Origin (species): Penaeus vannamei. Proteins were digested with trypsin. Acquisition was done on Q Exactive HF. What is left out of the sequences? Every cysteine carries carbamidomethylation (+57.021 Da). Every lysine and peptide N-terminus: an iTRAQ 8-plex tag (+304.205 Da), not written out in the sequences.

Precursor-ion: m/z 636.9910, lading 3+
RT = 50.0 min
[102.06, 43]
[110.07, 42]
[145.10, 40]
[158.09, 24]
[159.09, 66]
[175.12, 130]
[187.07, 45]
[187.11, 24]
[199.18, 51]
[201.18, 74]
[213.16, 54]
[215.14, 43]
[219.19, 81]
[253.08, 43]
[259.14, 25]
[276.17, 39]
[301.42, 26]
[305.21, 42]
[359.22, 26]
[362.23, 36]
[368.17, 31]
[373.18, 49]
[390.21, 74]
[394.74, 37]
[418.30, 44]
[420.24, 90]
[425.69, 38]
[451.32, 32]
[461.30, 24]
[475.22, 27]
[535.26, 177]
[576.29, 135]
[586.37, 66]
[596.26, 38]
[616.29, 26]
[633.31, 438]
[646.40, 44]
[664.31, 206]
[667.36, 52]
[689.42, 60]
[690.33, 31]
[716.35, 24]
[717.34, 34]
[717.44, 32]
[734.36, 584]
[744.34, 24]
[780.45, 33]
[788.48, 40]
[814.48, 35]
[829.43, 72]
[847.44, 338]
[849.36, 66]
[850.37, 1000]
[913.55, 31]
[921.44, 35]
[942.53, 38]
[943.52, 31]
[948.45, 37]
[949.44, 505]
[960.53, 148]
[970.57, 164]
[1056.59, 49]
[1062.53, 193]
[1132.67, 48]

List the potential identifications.
DDEADVLLTGWNTR
Estimated confidence: confident

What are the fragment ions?
m/z 850.37: b5
m/z 734.36: y6
m/z 949.44: b6
m/z 633.31: y5
m/z 847.44: y7
m/z 664.31: b3
m/z 1062.53: b7
m/z 535.26: b2
m/z 960.53: y8
m/z 576.29: y4
m/z 175.12: y1
m/z 420.24: b1
m/z 390.21: y3
m/z 829.43: y7-H2O
m/z 159.09: imm(W)
m/z 213.16: VL internal
m/z 373.18: y3-NH3
m/z 187.07: AD internal
m/z 102.06: imm(E)
m/z 215.14: LT internal
m/z 305.21: whole tag
m/z 276.17: y2
m/z 921.44: a6
m/z 717.34: b4-H2O
m/z 616.29: y5-NH3
m/z 259.14: y2-NH3
m/z 716.35: y6-H2O
m/z 158.09: y1-NH3

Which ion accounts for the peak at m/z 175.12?
m/z 175.12 represents y1, namely the last residue (R), charge 1+.

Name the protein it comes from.
Prophenoloxidase-1 (C7M84_021009, A0A3R7LRU7), residues 484 to 497 (shared; other genes: 3).

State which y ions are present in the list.
y1, y2, y3, y4, y5, y6, y7 and y8.

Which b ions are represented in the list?
b1, b2, b3, b5, b6 and b7.